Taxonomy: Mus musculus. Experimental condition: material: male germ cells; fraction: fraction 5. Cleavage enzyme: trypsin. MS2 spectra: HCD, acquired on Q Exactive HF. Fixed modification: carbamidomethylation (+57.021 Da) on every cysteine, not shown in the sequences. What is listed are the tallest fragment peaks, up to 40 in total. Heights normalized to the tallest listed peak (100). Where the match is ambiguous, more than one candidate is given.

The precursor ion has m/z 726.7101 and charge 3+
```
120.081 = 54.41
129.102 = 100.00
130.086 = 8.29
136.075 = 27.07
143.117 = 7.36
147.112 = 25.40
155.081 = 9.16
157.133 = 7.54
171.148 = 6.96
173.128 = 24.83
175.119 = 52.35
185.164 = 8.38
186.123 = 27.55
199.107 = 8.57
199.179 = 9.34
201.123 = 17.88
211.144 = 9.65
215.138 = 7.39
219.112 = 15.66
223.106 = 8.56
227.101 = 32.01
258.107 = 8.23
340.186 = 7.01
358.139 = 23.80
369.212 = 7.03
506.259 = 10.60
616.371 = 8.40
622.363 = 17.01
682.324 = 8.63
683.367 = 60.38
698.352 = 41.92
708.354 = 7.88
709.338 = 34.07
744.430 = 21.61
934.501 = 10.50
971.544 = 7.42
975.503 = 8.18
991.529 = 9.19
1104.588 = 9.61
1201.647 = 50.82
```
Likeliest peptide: MPELSSFGKPSSSVQGTGLIR
Chance of being right: 90%
Other possibilities: none
Modifications: none; Chemical formula: C94H156N26O31S; Calculated monoisotopic mass: 2177.1151 Da; Precursor mass error: -3.0 ppm; Bond coverage: 7 of 20; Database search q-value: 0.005; From protein: Rho GTPase-activating protein 12 (Arhgap12, Q8C0D4); Position in protein: 108-128; Species: Mus musculus; Residues the ladder does not order: M1-P2, L4-K9, S11-V14, G16-I20
Labelled peaks: y1 (175.119), y6 (616.371), y7 (744.430), y11 (1104.588), y12 (1201.647), y19²⁺ (975.503), b3 (358.139), b14-NH3²⁺ (709.338), internal PEL (340.186), Imm-F (120.081)